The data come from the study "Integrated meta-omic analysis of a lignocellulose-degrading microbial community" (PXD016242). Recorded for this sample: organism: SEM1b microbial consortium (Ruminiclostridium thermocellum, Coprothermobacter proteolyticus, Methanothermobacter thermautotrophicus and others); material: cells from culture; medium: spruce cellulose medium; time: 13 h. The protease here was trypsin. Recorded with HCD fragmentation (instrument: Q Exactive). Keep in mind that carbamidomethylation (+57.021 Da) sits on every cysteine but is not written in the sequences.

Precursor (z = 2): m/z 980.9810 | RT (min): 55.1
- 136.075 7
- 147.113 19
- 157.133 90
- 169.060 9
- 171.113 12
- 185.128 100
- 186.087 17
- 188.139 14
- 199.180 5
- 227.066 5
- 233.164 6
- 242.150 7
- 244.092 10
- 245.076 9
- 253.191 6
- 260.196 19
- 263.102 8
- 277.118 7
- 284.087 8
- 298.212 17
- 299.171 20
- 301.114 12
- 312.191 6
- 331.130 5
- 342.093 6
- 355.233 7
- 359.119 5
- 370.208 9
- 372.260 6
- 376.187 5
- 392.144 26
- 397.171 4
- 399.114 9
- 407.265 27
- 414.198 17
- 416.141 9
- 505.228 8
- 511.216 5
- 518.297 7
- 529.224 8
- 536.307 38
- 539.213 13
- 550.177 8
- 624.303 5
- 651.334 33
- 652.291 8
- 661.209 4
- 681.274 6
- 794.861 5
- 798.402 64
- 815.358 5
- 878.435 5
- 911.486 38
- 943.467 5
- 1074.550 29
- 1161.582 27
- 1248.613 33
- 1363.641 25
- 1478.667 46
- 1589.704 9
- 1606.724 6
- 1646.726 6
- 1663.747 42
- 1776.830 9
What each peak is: [(136.075, "imm Y"), (147.113, "y1"), (157.133, "a2"), (171.113, "internal LG"), (185.128, "b2"), (186.087, "internal GQ"), (227.066, "internal DE-18"), (244.092, "internal QD"), (245.076, "internal DE"), (260.196, "y2"), (263.102, "internal FD"), (277.118, "internal EF"), (298.212, "b3"), (299.171, "internal LGQ"), (301.114, "internal GQD"), (355.233, "b4"), (359.119, "internal QDD"), (376.187, "internal IFD"), (392.144, "internal FDE"), (407.265, "y3"), (414.198, "internal LGQD"), (416.141, "internal GQDD"), (505.228, "internal IFDE"), (518.297, "y4-18"), (536.307, "y4"), (539.213, "internal FDEF"), (651.334, "y5"), (794.861, "y13-18^2+"), (798.402, "y6"), (911.486, "y7"), (1074.550, "y8"), (1161.582, "y9"), (1248.613, "y10"), (1363.641, "y11"), (1478.667, "y12"), (1589.704, "y13-17"), (1606.724, "y13"), (1646.726, "y14-17"), (1663.747, "y14"), (1776.830, "y15")]
Hits:
#1 AILGQDDSSYIFDEFIK	0.99
Calculated monoisotopic mass: 1959.9466 Da | Explained intensity: 85% | Protein match: Carbamoyl phosphate synthase small chain (carA, A3DGK9) | Location: 333-349 | Neutral mass: 1959.947 Da | Stretches of unproven order: A1-I2